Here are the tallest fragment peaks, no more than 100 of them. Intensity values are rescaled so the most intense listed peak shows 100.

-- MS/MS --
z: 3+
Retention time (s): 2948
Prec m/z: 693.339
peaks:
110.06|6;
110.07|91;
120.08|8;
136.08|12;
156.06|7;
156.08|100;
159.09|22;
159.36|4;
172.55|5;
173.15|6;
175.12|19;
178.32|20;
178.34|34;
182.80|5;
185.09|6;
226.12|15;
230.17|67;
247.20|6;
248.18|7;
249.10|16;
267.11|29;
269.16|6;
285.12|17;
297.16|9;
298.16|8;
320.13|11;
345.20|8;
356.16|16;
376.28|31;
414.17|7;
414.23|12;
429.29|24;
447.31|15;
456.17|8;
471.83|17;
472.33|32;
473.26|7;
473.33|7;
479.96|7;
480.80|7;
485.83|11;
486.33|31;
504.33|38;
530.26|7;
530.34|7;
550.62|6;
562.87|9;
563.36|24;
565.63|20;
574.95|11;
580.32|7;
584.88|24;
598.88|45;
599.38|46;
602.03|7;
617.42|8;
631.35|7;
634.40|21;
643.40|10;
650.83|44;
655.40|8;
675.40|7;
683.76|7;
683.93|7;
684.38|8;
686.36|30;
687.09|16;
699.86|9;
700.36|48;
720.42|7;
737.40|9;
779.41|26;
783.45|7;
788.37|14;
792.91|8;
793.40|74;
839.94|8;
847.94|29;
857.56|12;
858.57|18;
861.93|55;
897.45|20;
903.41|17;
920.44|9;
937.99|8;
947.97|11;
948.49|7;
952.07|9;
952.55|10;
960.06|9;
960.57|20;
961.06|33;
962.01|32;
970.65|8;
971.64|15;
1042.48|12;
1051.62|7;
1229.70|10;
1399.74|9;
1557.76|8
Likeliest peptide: (+229.16)-DQWEDRIQVWHAEH
Confidence in the match: 99%
Chemical formula: C90[13C]4H133N26[15N]O27
Backbone bonds with an ion: 11 of 13
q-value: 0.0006
Source protein: Ezrin (EZR, P15311)
Position in protein: 166-179
Precursor neutral mass: 2076.995 Da
Order taken from the database: W3-E4, I7-Q8
Peak annotations: 156.08 = y(1); 285.12 = y(2); 356.16 = y(3); 345.20 = b(1); 473.26 = b(2); 788.37 = b(4); 903.41 = b(5); 530.26 = b(6)^2; 650.83 = b(8)^2; 700.36 = b(9)^2; 793.40 = b(10)^2; 861.93 = b(11)^2; 897.45 = b(12)^2; 267.11 = y(2)-H2O; 1042.48 = b(6)-NH3; 110.07 = H immonium; 159.09 = W immonium; 230.17 = intact tag

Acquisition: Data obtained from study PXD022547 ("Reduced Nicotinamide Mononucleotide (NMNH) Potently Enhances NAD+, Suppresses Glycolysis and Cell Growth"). Sampled organism(s): Homo sapiens. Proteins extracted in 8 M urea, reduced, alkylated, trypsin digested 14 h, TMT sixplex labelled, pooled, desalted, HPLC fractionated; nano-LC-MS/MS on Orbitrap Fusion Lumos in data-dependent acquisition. Experimental condition: material: cultured cells. Enzyme used for proteolysis: trypsin. Spectra from Orbitrap Fusion Lumos, fragmentation method HCD.